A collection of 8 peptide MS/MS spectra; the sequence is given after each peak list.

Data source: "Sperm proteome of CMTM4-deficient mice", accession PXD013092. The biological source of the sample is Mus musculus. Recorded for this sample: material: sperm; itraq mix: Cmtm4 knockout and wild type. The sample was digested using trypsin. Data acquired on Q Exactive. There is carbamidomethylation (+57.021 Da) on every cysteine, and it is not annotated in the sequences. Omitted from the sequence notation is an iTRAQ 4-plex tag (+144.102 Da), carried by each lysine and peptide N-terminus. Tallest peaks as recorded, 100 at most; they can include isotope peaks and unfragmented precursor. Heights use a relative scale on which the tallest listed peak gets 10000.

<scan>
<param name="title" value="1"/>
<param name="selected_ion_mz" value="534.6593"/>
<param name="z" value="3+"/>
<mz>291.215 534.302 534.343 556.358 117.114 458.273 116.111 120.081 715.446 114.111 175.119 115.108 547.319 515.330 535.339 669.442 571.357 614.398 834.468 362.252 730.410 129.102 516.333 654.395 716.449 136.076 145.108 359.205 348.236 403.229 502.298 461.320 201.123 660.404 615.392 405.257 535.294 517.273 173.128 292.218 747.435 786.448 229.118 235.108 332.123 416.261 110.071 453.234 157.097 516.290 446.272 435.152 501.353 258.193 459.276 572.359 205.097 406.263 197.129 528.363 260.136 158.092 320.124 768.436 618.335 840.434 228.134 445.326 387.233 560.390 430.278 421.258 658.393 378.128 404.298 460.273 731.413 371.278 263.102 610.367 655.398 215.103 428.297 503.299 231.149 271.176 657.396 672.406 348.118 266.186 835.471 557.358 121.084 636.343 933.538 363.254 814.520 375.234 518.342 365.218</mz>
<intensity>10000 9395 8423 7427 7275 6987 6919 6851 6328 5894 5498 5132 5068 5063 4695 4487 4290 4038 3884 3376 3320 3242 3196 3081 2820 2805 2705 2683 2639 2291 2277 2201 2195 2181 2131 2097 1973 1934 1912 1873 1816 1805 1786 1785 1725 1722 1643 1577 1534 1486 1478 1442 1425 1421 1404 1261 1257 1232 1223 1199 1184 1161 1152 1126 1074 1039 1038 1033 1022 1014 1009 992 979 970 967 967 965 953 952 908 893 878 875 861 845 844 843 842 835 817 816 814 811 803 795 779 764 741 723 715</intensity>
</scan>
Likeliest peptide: LIGQIVSSITASLR 0.99
Explained peaks: 114.11: reporter ion, 115.11: reporter ion, 116.11: reporter ion, 117.11: reporter ion, 145.11: intact tag, 158.09: y(1)-NH3+, 175.12: y(1)+, 258.19: b(1)+, 271.18: y(2)-NH3+, 365.22: y(7)-H2O++, 371.28: b(2)+, 375.23: y(3)+, 428.30: b(3)+, 446.27: y(4)+, 528.36: a(4)+, 547.32: y(5)+, 556.36: b(4)+, 557.36: b(4)+ M+1, 660.40: y(6)+, 669.44: b(5)+, 730.41: y(7)-NH3+, 731.41: y(7)-NH3+ M+1, 747.44: y(7)+, 834.47: y(8)+, 835.47: y(8)+ M+1, 933.54: y(9)+

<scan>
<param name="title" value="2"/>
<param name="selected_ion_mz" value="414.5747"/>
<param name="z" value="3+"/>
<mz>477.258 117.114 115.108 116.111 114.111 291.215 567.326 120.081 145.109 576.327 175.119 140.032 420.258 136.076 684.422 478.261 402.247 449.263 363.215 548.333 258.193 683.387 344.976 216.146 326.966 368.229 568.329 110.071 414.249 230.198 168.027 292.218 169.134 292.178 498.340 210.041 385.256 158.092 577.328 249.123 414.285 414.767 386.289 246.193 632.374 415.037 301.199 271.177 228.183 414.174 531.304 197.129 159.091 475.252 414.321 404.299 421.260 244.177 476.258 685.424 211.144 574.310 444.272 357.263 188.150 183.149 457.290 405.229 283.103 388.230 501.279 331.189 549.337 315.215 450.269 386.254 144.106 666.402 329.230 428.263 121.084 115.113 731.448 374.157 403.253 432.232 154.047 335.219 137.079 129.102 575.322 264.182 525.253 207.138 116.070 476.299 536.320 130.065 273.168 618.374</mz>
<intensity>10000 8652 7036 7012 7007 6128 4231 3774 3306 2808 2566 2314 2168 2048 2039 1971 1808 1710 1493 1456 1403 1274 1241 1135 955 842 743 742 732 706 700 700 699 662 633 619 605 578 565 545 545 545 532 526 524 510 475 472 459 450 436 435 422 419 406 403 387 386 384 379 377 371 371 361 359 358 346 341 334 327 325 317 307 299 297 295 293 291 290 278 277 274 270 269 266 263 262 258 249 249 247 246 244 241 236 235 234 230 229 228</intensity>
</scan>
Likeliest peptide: AFNVVFEK 0.99
Explained peaks: 114.11: reporter ion, 115.11: reporter ion, 115.11: reporter ion, 116.11: reporter ion, 117.11: reporter ion, 120.08: imm F, 121.08: imm F M+1, 145.11: intact tag, 188.15: a(1)+, 216.15: b(1)+, 291.22: y(1)+, 292.22: y(1)+ M+1, 335.22: a(2)+, 363.22: b(2)+, 402.25: y(2)-H2O+, 403.25: y(2)-H2O+ M+1, 420.26: y(2)+, 421.26: y(2)+ M+1, 449.26: a(3)+, 450.27: a(3)+ M+1, 475.25: int. VVFE, 477.26: b(3)+, 478.26: b(3)+ M+1, 548.33: a(4)+, 549.34: a(4)+ M+1, 567.33: y(3)+, 568.33: y(3)+ M+1, 576.33: b(4)+, 577.33: b(4)+ M+1

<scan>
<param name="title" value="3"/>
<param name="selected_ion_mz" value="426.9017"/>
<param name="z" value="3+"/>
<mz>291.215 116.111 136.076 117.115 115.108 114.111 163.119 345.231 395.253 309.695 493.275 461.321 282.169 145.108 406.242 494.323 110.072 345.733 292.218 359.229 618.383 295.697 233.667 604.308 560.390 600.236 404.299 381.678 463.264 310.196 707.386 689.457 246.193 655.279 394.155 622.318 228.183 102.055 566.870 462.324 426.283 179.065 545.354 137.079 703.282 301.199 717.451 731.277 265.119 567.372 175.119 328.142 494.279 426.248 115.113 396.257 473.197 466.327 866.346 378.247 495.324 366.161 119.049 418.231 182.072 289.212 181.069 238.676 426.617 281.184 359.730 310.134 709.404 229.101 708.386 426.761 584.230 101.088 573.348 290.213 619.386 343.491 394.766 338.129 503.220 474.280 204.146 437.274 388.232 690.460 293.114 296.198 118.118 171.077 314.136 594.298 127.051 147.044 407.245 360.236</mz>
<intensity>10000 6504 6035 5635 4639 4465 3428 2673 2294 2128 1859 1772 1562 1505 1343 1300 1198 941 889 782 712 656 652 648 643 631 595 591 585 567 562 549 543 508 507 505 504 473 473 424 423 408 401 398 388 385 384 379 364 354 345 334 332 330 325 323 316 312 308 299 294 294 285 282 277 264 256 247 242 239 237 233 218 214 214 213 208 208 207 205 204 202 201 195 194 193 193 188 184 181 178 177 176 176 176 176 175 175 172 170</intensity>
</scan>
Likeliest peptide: HLVYESDK 0.99
Explained peaks: 102.06: imm E, 110.07: imm H, 114.11: reporter ion, 115.11: reporter ion, 115.11: reporter ion, 116.11: reporter ion, 117.12: reporter ion, 118.12: reporter ion M+1, 136.08: imm Y, 137.08: imm Y M+1, 145.11: intact tag, 265.12: int. YE-CO, 282.17: b(1)+, 291.22: y(1)+, 292.22: y(1)+ M+1, 293.11: int. YE, 388.23: y(2)-H2O+, 395.25: b(2)+, 396.26: b(2)+ M+1, 406.24: y(2)+, 407.25: y(2)+ M+1, 466.33: a(3)+, 493.28: y(3)+, 494.28: y(3)+ M+1, 494.32: b(3)+, 495.32: b(3)+ M+1, 604.31: y(4)-H2O+, 622.32: y(4)+

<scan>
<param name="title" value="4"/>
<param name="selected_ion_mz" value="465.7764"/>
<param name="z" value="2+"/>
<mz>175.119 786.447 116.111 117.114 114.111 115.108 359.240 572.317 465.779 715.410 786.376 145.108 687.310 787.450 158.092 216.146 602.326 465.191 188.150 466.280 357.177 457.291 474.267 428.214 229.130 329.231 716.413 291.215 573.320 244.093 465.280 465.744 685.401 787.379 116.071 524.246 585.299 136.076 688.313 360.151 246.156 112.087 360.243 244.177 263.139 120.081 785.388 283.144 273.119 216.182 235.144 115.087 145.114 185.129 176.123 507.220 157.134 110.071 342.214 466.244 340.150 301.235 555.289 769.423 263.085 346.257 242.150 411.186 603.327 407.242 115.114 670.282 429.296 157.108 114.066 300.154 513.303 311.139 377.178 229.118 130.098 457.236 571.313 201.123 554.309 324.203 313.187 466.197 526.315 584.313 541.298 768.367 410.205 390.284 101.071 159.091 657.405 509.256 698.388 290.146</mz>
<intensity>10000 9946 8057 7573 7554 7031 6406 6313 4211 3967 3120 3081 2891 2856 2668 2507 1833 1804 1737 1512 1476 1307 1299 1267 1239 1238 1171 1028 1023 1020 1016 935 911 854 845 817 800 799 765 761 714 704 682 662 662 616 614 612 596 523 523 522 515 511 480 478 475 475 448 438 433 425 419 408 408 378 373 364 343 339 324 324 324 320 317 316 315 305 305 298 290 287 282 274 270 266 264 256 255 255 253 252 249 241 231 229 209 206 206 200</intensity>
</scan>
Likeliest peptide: ALQDLAR 0.99
Explained peaks: 101.07: imm Q, 112.09: imm R-NH3, 114.11: reporter ion, 115.11: reporter ion, 115.11: reporter ion, 116.11: reporter ion, 117.11: reporter ion, 145.11: intact tag, 157.11: y(1)-H2O+, 157.13: int. LA-CO, 158.09: y(1)-NH3+, 175.12: y(1)+, 176.12: y(1)+ M+1, 185.13: int. LA, 188.15: a(1)+, 201.12: int. DL-CO, 216.15: b(1)+, 229.12: int. DL, 229.13: y(2)-NH3+, 242.15: int. LQ, 244.09: int. QD, 246.16: y(2)+, 300.15: int. DLA, 301.24: a(2)+, 329.23: b(2)+, 342.21: y(3)-NH3+, 357.18: int. LQD, 359.24: y(3)+, 360.24: y(3)+ M+1, 428.21: int. QDLA, 429.30: a(3)+, 457.24: y(4)-NH3+, 457.29: b(3)+, 465.78: parent++, 466.28: parent++ M+1, 474.27: y(4)+, 554.31: b(4)-H2O+, 555.29: b(4)-NH3+, 572.32: b(4)+, 573.32: b(4)+ M+1, 584.31: y(5)-H2O+, 585.30: y(5)-NH3+, 602.33: y(5)+, 603.33: y(5)+ M+1, 657.41: a(5)+, 685.40: b(5)+, 698.39: y(6)-NH3+, 715.41: y(6)+, 716.41: y(6)+ M+1

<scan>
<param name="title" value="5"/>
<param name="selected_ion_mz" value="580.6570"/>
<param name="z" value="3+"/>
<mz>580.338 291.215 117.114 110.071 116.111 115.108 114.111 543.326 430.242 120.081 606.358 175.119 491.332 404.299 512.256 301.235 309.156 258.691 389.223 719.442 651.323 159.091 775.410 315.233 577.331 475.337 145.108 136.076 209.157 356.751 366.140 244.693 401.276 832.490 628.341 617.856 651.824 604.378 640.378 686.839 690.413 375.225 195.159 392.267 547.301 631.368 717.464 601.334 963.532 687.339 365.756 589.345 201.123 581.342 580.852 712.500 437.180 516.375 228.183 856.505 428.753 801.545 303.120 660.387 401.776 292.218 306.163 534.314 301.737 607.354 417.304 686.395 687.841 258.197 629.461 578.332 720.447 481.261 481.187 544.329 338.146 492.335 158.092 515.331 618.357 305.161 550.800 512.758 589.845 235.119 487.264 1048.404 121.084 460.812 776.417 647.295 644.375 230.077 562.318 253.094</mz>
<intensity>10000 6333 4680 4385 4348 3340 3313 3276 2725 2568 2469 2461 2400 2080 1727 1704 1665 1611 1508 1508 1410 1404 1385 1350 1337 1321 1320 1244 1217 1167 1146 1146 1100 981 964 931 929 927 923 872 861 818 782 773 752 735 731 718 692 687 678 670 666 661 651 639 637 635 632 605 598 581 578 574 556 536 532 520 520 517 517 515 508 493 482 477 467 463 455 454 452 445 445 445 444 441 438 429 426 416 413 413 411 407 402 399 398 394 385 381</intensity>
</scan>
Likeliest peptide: AVDIPHMDIEALK 0.99
Explained peaks: 110.07: imm H, 114.11: reporter ion, 115.11: reporter ion, 116.11: reporter ion, 117.11: reporter ion, 145.11: intact tag, 291.22: y(1)+, 292.22: y(1)+ M+1, 389.22: b(6)++, 404.30: y(2)+, 430.24: b(3)+, 475.34: y(3)+, 481.19: int. PHMD, 512.26: b(8)++, 512.76: b(8)++ M+1, 515.33: a(4)+, 543.33: b(4)+, 544.33: b(4)+ M+1, 550.80: y(8)++, 604.38: y(4)+, 640.38: b(5)+, 717.46: y(5)+, 832.49: y(6)+, 963.53: y(7)+

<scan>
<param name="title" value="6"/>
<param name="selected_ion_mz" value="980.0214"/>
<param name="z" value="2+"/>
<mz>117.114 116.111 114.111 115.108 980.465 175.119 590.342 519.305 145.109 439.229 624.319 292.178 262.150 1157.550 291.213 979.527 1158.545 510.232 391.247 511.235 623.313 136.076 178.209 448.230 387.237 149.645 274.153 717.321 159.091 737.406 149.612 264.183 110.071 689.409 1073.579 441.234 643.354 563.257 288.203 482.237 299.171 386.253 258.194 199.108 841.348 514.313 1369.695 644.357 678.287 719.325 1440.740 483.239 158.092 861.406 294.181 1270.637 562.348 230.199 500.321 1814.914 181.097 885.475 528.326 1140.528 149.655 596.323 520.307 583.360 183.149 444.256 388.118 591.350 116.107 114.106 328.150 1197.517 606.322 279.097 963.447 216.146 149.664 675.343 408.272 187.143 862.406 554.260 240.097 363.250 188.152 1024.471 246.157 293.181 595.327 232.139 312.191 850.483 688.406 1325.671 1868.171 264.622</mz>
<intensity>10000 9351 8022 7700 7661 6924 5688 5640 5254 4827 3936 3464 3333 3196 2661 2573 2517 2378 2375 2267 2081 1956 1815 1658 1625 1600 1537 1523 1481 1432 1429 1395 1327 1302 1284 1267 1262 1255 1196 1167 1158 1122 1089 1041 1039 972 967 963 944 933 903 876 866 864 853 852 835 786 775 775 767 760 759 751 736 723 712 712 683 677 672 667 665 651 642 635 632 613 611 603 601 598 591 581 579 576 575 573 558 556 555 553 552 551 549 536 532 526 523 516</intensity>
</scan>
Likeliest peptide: FVQAVIPTIEYDYTR 0.99
Explained peaks: 114.11: reporter ion, 114.11: reporter ion, 115.11: reporter ion, 116.11: reporter ion, 116.11: reporter ion, 117.11: reporter ion, 136.08: imm Y, 145.11: intact tag, 158.09: y(1)-NH3+, 175.12: y(1)+, 264.18: a(1)+, 292.18: b(1)+, 293.18: b(1)+ M+1, 294.18: int. IPT-H2O, 299.17: int. VQA, 312.19: int. IPT, 363.25: a(2)+, 391.25: b(2)+, 439.23: y(3)+, 441.23: int. PTIE, 519.31: b(3)+, 520.31: b(3)+ M+1, 554.26: y(4)+, 562.35: a(4)+, 590.34: b(4)+, 591.35: b(4)+ M+1, 689.41: b(5)+, 717.32: y(5)+, 719.33: int. PTIEYD, 1140.53: y(9)-NH3+, 1157.55: y(9)+, 1158.55: y(9)+ M+1, 1270.64: y(10)+, 1369.70: y(11)+, 1440.74: y(12)+

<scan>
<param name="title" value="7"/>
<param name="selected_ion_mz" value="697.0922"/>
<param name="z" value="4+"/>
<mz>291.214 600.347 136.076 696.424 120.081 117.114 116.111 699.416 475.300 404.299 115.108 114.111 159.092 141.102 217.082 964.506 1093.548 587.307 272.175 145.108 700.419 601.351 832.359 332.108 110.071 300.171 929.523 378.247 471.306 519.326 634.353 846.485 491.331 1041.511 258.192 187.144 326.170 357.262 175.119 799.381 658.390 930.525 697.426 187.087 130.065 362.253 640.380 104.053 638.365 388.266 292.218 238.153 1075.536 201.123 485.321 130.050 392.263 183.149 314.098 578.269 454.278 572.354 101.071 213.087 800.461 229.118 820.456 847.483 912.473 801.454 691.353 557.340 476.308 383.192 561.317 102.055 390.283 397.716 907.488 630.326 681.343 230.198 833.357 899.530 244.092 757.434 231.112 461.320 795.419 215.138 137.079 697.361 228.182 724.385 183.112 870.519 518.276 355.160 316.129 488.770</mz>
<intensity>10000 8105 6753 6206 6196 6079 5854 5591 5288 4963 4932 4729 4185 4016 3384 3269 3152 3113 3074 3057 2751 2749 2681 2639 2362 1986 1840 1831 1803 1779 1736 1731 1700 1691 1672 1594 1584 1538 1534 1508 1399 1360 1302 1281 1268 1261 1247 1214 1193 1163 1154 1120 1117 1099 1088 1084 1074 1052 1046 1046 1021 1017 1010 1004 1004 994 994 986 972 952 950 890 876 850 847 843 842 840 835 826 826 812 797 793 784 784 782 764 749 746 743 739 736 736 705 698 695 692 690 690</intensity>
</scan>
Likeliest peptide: QWQPDIEWAEQFSGAVMYPSK 0.90
Explained peaks: 101.07: imm Q, 102.06: imm E, 104.05: imm M, 114.11: reporter ion, 115.11: reporter ion, 116.11: reporter ion, 117.11: reporter ion, 120.08: imm F, 136.08: imm Y, 137.08: imm Y M+1, 145.11: intact tag, 159.09: imm W, 238.15: y(3)++, 291.21: y(1)+, 292.22: y(1)+ M+1, 326.17: int. PDI, 378.25: y(2)+, 475.30: y(3)+, 476.31: y(3)+ M+1, 587.31: b(3)+, 638.37: y(4)+, 799.38: b(5)+, 912.47: b(6)+, 1041.51: b(7)+

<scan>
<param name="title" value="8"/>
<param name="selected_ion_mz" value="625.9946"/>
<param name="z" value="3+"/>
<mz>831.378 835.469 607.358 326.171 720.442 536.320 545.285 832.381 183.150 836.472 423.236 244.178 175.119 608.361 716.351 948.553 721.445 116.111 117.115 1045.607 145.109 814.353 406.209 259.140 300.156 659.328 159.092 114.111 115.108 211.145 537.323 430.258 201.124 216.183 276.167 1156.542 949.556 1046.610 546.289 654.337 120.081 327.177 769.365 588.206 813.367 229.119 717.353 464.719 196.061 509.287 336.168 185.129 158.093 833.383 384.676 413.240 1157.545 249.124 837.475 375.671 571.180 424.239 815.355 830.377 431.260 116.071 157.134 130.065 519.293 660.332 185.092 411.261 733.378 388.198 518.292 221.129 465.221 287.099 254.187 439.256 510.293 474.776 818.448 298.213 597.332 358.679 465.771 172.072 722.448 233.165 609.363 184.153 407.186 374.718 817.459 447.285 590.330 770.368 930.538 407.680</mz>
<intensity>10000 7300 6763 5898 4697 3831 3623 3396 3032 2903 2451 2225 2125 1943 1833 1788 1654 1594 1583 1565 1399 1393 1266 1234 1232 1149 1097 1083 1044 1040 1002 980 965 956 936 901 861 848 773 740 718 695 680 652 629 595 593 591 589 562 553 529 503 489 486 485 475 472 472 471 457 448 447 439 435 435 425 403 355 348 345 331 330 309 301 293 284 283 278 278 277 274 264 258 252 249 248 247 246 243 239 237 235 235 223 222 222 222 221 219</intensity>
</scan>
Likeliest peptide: VWDNGDPLDIALFTR 0.99
Explained peaks: 114.11: reporter ion, 115.11: reporter ion, 116.11: reporter ion, 117.12: reporter ion, 120.08: imm F, 145.11: intact tag, 157.13: int. IA-CO, 158.09: y(1)-NH3+, 159.09: imm W, 172.07: int. NG, 175.12: y(1)+, 183.15: int. PL-CO, 184.15: int. PL-CO M+1, 185.13: int. IA, 201.12: int. LD-CO, 211.15: int. PL, 216.18: a(1)+, 221.13: int. FT-CO, 229.12: int. LD, 244.18: b(1)+, 249.12: int. FT, 259.14: y(2)-NH3+, 276.17: y(2)+, 287.10: int. DNG, 298.21: int. IAL, 300.16: int. DIA, 326.17: int. DPL, 327.18: int. DPL M+1, 406.21: y(3)-NH3+, 413.24: int. LDIA, 423.24: y(3)+, 424.24: y(3)+ M+1, 430.26: b(2)+, 431.26: b(2)+ M+1, 439.26: int. PLDI, 465.77: y(8)-H2O++, 474.78: y(8)++, 510.29: int. PLDIA, 519.29: y(4)-NH3+, 536.32: y(4)+, 537.32: y(4)+ M+1, 545.29: b(3)+, 546.29: b(3)+ M+1, 590.33: y(5)-NH3+, 607.36: y(5)+, 608.36: y(5)+ M+1, 609.36: y(5)+ M+2, 659.33: b(4)+, 660.33: b(4)+ M+1, 716.35: b(5)+, 717.35: b(5)+ M+1, 720.44: y(6)+, 721.45: y(6)+ M+1, 722.45: y(6)+ M+2, 813.37: b(6)-H2O+, 814.35: b(6)-NH3+, 815.36: b(6)-NH3+ M+1, 817.46: y(7)-H2O+, 818.45: y(7)-NH3+, 831.38: b(6)+, 832.38: b(6)+ M+1, 833.38: b(6)+ M+2, 835.47: y(7)+, 836.47: y(7)+ M+1, 837.48: y(7)+ M+2, 930.54: y(8)-H2O+, 948.55: y(8)+, 949.56: y(8)+ M+1, 1045.61: y(9)+, 1046.61: y(9)+ M+1, 1156.54: b(9)+, 1157.55: b(9)+ M+1